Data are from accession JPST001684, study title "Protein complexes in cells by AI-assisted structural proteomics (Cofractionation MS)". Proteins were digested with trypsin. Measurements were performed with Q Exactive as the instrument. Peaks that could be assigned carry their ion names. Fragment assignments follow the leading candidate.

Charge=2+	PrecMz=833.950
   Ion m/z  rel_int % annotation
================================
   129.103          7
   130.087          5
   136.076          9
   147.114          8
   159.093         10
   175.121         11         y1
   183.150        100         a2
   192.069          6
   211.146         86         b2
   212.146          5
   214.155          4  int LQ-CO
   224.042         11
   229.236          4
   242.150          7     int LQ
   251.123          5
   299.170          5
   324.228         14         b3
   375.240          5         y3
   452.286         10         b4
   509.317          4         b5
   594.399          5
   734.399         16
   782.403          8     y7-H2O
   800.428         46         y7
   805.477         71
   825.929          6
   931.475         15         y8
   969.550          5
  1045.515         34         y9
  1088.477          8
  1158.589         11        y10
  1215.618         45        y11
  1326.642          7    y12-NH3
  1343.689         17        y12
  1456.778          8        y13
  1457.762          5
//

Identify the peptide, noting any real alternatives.
PILQGLNMPVNDLSR, 99%